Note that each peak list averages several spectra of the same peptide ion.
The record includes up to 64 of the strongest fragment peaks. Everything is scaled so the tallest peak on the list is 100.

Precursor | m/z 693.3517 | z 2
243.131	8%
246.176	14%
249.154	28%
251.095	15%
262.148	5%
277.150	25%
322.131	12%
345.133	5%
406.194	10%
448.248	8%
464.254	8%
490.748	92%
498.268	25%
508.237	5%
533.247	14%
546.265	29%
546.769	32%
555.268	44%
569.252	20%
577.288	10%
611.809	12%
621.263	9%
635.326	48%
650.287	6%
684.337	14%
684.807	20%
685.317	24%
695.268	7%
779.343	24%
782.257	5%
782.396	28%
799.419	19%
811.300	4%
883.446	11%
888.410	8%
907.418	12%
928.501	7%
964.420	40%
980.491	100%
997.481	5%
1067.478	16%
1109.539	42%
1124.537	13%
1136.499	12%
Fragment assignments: 262.148: y(2) +SR, 498.268: y(4) +HV, 635.326: y(5) +H, 782.396: y(6) +F, 883.446: y(7) +T, 980.491: y(8) +P, 490.748: y(8) 2+, 1109.539: y(9) +E, 555.268: y(9) 2+, 611.809: y(10) 2+ +I, 277.150: b(2) +YI, 406.194: b(3) +E, 888.410: b(7), 1124.537: b(9) +HV, 546.265: y(9)-H2O 2+, 249.154: a(2), 684.337: precursor-H2O 2+, 243.131: internal-IE, 546.769: y(9)-H2O 2+ isotope
What it could be: {"YIEPTFHHVSR": "99%"}
Modifications: none; Molecular formula: C64H92N18O17; Monoisotopic mass: 1384.6888 Da; Intensity explained: 64%; Residues whose order the peaks leave open: H8-V9, S10-R11

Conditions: Organism(s): Zea mays. Peptides were fragmented with CID.